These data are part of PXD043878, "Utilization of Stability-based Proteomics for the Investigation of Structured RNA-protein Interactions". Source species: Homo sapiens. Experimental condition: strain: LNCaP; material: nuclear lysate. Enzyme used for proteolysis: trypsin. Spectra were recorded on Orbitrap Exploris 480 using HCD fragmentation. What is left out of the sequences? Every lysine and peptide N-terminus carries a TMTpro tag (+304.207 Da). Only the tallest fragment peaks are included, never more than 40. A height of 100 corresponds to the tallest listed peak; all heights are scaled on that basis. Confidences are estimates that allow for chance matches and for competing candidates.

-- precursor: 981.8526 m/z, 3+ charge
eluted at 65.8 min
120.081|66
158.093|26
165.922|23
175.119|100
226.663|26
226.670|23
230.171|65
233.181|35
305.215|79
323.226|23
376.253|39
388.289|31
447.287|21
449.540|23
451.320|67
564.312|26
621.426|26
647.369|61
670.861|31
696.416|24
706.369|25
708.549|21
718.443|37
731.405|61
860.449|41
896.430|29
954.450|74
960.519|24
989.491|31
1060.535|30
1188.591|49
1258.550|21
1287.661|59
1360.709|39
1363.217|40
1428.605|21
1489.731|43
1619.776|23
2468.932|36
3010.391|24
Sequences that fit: {"NLDVM[Oxidation]KEAMVQAEEAAAEITR": "85%"}
Modifications: oxidation on M5
Chemical formula: C112[13C]14H213N29[15N]4O42S2
Monoisotopic mass: 2942.5338 Da
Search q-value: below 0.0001
Measured neutral mass: 2942.536 Da
Assignments:
175.119 y1
731.405 y7
860.449 y8
989.491 y9
1060.535 y10
1188.591 y11
1287.661 y12
1489.731 y14
647.369 b3
158.093 y1-NH3
960.519 prec-CH4SO³⁺
305.215 tag ion